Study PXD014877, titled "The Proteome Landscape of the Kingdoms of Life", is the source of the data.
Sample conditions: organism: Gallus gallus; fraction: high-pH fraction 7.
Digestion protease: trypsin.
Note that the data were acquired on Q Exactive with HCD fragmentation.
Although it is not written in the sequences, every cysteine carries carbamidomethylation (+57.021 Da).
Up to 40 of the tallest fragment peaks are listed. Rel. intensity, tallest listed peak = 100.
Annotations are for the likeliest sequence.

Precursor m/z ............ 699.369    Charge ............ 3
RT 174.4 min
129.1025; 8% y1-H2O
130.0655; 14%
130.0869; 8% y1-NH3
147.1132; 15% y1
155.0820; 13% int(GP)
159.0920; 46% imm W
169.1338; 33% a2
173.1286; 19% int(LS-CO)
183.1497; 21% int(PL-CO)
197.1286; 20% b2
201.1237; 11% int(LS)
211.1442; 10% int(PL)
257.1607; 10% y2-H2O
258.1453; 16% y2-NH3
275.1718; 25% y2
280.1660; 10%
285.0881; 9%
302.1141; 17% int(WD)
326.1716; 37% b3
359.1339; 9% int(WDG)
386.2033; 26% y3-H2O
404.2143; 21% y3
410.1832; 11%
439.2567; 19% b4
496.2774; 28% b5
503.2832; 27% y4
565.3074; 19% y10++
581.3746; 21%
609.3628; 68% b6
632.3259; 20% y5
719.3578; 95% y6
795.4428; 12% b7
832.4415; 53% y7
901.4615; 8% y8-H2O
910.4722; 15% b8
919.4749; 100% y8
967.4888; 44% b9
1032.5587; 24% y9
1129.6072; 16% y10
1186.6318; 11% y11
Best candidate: PVELGLWDGPLSLSEVEQK, firm
Mods: none
Elemental formula: C95H150N22O31
Calculated monoisotopic mass: 2095.0837 Da
Share of listed intensity explained: 93%
Bond coverage: 17 of 18
Source protein: Phosphatidylethanolamine-binding protein 1 (PEBP1, A0A8V0ZTA5)
Protein positions: 2-20
Protein's organism: Gallus gallus
Stretches of unproven order: P1-V2